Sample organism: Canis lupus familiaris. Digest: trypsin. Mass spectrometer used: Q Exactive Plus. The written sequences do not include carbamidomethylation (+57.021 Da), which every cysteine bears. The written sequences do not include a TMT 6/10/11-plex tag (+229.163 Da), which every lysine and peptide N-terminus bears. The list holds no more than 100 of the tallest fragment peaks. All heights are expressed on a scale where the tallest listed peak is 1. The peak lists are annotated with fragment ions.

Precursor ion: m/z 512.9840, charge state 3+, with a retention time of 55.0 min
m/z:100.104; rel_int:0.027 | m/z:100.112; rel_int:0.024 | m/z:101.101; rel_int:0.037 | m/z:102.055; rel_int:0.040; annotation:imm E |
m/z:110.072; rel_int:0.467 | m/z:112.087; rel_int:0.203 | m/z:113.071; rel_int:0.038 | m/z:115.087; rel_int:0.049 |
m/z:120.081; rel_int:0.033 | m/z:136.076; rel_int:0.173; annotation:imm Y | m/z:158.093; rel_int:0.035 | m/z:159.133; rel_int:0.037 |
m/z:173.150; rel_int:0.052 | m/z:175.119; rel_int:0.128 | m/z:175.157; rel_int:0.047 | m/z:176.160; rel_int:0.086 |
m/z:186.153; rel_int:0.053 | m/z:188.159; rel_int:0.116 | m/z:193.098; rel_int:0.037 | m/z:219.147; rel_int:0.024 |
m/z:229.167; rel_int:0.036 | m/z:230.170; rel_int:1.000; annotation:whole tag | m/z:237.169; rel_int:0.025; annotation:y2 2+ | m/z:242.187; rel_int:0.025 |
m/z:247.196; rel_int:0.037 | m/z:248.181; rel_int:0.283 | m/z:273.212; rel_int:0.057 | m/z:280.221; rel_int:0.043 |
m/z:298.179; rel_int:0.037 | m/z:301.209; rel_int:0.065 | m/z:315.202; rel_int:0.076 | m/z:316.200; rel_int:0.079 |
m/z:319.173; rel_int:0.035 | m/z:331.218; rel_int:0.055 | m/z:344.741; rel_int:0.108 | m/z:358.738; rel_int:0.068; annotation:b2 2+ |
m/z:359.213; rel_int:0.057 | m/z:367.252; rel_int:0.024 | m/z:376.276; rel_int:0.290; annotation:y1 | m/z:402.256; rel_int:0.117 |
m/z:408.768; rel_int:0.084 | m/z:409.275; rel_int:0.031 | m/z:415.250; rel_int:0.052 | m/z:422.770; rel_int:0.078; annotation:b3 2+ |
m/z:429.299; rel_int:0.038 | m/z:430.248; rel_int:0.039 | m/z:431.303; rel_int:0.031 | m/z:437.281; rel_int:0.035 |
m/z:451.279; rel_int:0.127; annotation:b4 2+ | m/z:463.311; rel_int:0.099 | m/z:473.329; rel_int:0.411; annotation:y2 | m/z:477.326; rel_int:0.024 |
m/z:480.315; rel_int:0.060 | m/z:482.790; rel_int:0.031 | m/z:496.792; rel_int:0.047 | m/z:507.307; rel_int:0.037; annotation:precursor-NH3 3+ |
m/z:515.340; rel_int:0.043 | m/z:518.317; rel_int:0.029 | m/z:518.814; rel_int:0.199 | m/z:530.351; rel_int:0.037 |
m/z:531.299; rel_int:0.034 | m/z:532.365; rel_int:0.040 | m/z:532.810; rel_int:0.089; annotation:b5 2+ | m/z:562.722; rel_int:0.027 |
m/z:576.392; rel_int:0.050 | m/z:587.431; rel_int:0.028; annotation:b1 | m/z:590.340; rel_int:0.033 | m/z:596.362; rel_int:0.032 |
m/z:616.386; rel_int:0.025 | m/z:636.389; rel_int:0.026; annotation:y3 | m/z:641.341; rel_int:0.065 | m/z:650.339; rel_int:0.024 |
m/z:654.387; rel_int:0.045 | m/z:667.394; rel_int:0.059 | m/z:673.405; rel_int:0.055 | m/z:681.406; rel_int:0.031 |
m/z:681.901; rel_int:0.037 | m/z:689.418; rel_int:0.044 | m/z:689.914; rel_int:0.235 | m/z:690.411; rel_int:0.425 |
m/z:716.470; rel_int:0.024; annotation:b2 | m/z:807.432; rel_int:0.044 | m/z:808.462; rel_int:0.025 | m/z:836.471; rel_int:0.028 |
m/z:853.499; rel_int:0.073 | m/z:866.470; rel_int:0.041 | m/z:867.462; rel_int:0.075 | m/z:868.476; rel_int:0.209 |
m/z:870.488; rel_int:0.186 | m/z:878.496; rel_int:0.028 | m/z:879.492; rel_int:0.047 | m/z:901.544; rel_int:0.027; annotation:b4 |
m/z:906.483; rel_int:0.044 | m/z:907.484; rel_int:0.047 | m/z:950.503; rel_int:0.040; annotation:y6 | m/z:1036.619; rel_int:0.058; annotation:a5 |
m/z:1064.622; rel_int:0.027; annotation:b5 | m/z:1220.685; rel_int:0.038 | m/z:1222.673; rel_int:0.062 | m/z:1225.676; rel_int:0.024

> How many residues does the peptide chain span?
It contains 7 residues.

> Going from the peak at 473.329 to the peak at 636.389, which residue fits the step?
Between the peaks lies a gap of 163.060, matching tyrosine (Y), for which the residue mass is 163.063.

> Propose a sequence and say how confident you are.
KEQGYPK, almost certain

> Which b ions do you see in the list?
b1, b2, b3, b4 and b5.

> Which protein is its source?
Hemopexin (HPX, A0A8C0T7L3), residues 120 to 126; number of other genes with the same peptide: 1.